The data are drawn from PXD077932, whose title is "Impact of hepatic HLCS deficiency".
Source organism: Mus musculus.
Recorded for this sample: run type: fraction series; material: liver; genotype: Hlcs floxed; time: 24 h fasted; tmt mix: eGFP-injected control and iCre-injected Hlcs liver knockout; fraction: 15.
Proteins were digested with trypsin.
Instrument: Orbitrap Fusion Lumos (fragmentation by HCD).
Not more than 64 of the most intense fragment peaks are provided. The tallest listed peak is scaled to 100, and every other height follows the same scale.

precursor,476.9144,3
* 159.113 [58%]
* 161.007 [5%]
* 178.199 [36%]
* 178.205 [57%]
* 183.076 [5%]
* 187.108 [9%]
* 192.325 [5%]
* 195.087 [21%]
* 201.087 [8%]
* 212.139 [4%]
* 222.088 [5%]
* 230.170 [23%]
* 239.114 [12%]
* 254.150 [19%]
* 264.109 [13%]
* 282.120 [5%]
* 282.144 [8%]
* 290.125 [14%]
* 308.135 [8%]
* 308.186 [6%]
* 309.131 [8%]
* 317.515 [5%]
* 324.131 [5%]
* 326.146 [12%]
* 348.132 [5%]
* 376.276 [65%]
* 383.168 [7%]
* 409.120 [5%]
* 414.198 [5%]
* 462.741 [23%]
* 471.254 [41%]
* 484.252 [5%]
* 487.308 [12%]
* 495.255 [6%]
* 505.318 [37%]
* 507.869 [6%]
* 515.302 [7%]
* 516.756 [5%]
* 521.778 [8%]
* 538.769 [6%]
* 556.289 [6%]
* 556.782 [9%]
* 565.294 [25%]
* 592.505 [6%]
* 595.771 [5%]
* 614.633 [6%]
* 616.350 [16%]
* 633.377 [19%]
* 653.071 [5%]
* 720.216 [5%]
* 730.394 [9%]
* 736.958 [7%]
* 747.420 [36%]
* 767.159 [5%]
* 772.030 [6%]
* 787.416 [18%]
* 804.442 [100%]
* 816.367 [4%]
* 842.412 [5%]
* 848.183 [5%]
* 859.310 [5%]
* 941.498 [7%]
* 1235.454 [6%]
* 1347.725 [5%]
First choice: (ac)-ASVSTHGNQEK(tmt), almost certain
Elemental formula: C56[13C]4H98N17[15N]O22
Calculated monoisotopic mass: 1427.7208 Da
Precursor mass error: +0.4 ppm
Matched intensity: 68%
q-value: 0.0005
Protein match: OCIA domain-containing protein 2 (Ociad2, Q9D8W7)
Taxon: Mus musculus
Precursor neutral mass: 1427.721 Da
Residues the ladder does not order: A1-S2
Fragment assignments:
y5	804.442
y1	376.276
internal SV-CO	159.113
y6^2	471.254
y2	505.318
y4	747.420
y8^2	565.294
tag ion	230.170
y6-NH3^2	462.741
internal HG	195.087
y3	633.377
y5-NH3	787.416
y3-NH3	616.350
internal TH	239.114
internal STH	326.146
y2-H2O	487.308
y8-NH3^2	556.782
internal SV	187.108
y4-NH3	730.394
b2	201.087
y7^2	521.778
internal STH-H2O	308.135
internal HGN	309.131
b3-H2O	282.144
y6	941.498
internal STHG	383.168
y3-H2O^2	308.186
y8-H2O^2	556.289
b2-H2O	183.076